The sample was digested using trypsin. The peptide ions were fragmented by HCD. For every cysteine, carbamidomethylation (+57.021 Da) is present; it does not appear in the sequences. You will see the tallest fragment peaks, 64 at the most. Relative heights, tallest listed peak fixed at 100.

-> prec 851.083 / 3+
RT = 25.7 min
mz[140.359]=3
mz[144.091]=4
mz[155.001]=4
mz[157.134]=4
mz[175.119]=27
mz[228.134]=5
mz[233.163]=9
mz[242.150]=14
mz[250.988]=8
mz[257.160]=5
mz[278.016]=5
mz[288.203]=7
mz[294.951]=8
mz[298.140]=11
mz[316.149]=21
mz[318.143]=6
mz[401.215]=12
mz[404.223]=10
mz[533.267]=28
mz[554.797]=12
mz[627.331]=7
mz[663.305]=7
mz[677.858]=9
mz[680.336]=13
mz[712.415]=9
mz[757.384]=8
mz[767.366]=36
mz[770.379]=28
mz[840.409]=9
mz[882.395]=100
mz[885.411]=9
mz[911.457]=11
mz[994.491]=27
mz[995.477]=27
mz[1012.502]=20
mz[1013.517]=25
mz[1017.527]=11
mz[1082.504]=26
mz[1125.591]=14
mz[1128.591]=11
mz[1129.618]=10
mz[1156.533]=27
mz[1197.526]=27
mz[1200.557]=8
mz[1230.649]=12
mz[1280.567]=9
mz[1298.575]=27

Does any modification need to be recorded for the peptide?
Yes. Modification(s): acetylation on the N-terminus.

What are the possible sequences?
{"[Acetyl]-LFLDHDKTLQTDSIDSFETQR": 0.98}

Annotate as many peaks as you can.
882.395 y7, 767.366 y6, 533.267 y4, 770.379 y13²⁺, 994.491 b8-H2O, 1298.575 y11, 995.477 y8, 1197.526 y10, 175.119 y1, 1082.504 y9, 316.149 internal-DSI, 1012.502 b8, 242.150 internal-LQ, 1125.591 b9, 680.336 y5, 298.140 internal-DSI-H2O, 911.457 b7, 404.223 y3, 677.858 b11²⁺, 1280.567 y11-H2O, 627.331 b10²⁺, 663.305 y5-NH3

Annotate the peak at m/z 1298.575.
At m/z 1298.575 the ion is y11, which denotes the last 11 residues (TDSIDSFETQR), charge 1+.

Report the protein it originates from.
Retinoblastoma-associated protein (RB1, P06400), residues 335 to 355.

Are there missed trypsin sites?
It contains 1, located after K7.